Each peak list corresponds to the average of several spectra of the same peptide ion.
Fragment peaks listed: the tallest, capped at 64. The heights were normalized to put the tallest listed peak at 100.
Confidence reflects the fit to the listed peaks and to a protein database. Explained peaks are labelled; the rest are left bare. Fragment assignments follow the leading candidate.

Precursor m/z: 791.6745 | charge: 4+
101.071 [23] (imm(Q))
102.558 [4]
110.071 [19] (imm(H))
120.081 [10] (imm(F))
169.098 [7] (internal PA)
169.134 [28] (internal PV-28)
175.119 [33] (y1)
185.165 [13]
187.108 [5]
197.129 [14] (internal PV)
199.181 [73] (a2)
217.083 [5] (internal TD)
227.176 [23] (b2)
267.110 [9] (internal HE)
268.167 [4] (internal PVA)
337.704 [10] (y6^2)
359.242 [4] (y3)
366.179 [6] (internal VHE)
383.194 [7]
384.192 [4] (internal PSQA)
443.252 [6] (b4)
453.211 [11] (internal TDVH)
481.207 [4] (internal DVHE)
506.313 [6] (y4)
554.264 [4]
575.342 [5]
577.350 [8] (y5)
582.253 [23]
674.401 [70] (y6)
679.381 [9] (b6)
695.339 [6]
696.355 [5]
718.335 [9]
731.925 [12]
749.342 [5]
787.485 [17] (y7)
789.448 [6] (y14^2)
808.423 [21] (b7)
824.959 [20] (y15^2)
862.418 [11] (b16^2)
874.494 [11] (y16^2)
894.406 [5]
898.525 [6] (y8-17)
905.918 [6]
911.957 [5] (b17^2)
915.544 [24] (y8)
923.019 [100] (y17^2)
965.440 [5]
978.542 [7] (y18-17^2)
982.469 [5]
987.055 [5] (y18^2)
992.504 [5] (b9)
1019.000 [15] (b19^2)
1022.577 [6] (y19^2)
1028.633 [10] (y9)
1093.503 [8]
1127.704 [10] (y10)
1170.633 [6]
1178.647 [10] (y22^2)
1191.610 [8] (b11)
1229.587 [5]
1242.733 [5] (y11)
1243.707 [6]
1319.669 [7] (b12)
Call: IITDVHEPSQAQPVADVVDVIQLPAFLAR, carrying a sodium ion in place of a proton (+21.982 Da) at an undetermined site - confident, 99%
Protein match: 2-dehydro-3-deoxyphosphooctonate aldolase (kdsA, P0A715)
Protein positions: 92-120

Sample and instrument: The sample analysed here came from Escherichia coli. Ions fragmented via HCD.